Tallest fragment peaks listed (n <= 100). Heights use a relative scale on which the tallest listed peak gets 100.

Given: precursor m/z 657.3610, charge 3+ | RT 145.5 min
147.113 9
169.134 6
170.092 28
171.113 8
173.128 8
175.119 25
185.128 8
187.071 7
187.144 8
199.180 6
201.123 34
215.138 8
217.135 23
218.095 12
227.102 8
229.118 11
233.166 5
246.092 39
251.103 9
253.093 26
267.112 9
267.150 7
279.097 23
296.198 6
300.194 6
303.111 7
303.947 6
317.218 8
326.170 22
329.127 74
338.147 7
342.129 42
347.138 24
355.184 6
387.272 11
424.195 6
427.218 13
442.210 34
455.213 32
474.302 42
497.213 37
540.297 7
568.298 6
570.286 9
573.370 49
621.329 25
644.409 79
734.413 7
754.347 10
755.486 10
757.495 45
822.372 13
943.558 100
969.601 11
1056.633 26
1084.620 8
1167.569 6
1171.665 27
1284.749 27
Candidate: NMTIPEDILGEIAVSIVR
Confidence in the match: 99%
Mods: none | Monoisotopic mass: 1969.0554 Da | Precursor error: +2.9 ppm | Bond coverage: 11 of 17 | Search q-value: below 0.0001 | Observed mass: 1969.061 Da | Stretches of unproven order: N1-M2, I4-E6, D7-I8, G10-E11, I16-V17
Fragment matches: 175.119 -> y1, 387.272 -> y3, 474.302 -> y4, 573.370 -> y5, 644.409 -> y6, 757.495 -> y7, 943.558 -> y9, 1056.633 -> y10, 1284.749 -> y12, 246.092 -> b2, 347.138 -> b3, 329.127 -> b3-H2O, 442.210 -> b4-H2O, 218.095 -> a2, 171.113 -> internal LG, 173.128 -> internal SI-CO, 185.128 -> internal IA, 187.071 -> internal GE, 187.144 -> internal TI-CO, 201.123 -> internal SI, 215.138 -> internal TI, 227.102 -> internal PE, 229.118 -> internal DI, 342.129 -> internal PED, 455.213 -> internal IPED, 568.298 -> internal PEDIL

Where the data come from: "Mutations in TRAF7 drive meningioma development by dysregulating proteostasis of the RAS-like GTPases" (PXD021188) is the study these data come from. The sample is from Homo sapiens. The study asks how loss of the E3 ubiquitin ligase TRAF7, mutated in meningioma, rewires the proteome of primary meningeal cells. These shotgun proteome runs likely compare TRAF7 knockdown (shTRAF7) with GFP control knockdown (shGFP), in triplicate. Tryptic digests of meningeal cells; about 3 µg peptides on an Ultimate 3000 RSLCnano with in-house C18 column and 140 min gradient, coupled to a Q Exactive HF; data-dependent top-16 acquisition, positive mode, HCD. Recorded for this sample: material: primary meningeal cells; extract: tryptic digest, total proteome. Peptides were generated by digestion with trypsin. Source instrument: Q Exactive HF.